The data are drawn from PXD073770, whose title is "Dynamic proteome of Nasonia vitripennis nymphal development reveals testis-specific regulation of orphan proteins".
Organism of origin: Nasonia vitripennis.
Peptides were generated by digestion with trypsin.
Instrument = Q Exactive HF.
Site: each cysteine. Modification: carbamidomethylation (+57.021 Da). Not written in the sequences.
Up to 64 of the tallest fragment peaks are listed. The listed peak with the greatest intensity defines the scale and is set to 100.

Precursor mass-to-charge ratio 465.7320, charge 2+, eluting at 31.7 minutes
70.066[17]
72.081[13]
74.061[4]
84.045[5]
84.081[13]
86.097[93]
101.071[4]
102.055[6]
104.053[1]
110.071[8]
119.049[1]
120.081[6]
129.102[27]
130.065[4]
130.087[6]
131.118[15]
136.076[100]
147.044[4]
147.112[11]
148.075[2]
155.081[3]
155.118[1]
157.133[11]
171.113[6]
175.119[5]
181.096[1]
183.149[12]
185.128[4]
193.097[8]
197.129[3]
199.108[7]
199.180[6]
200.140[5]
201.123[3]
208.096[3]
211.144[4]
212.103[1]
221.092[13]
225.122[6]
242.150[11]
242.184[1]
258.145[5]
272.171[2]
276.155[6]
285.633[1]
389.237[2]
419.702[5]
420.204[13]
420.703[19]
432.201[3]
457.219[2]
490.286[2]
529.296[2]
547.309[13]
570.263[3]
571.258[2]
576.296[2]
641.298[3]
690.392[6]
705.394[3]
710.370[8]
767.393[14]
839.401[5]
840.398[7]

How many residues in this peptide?
Number of residues: 8.

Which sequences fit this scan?
1) YGYGTLEK | 99%

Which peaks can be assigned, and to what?
74.061: immonium T | 84.045: immonium E-H2O | 84.081: immonium K-NH3 | 86.097: immonium L/I | 102.055: immonium E | 129.102: y1-H2O+ | 130.087: y1-NH3+ | 136.076: immonium Y | 147.112: y1+ | 193.097: a2+ | 221.092: b2+ | 258.145: y2-H2O+ | 276.155: y2+ | 389.237: y3+ | 457.219: p-NH3++ | 490.286: y4+ | 529.296: y5-H2O+ | 547.309: y5+ | 710.370: y6+ | 767.393: y7+

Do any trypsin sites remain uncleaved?
Count: 0.